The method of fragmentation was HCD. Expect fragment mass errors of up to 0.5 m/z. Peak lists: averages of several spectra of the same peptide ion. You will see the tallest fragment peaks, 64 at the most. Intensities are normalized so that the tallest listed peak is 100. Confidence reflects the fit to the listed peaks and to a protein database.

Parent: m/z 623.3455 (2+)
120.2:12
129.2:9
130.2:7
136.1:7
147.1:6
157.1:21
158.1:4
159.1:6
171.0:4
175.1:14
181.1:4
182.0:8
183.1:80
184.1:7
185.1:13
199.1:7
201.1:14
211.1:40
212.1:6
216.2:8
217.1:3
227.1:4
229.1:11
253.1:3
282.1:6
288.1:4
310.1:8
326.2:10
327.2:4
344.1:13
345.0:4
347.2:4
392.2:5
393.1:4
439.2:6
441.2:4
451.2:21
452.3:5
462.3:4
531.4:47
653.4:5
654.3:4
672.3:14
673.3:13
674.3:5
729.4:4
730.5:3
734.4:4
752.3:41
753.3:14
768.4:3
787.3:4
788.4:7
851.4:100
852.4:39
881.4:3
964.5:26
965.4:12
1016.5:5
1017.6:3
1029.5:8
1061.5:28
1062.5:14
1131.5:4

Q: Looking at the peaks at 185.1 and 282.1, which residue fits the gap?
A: A gap of 97.0 fits proline (P), residue mass 97.1.

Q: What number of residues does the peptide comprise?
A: Number of residues: 11.

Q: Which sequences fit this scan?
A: ALPIVEGDYLR
Estimated probability: 99%

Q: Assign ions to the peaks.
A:
851.4 → y7
531.4 → y9++
752.3 → y6
852.4 → y7 isotope
1061.5 → y9
964.5 → y8
451.2 → y3
157.1 → a2
753.3 → y6 isotope
1062.5 → y9 isotope
175.1 → y1
185.1 → b2
965.4 → y8 isotope
136.1 → immonium Y
282.1 → b3
452.3 → y3 isotope
288.1 → y2
734.4 → y6-H2O

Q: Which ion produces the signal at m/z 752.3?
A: The signal at m/z 752.3 corresponds to y6, namely the last 6 residues (EGDYLR), charge 1+.

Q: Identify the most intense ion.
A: m/z 851.4 is y7: the last 7 residues (VEGDYLR), charge 1+.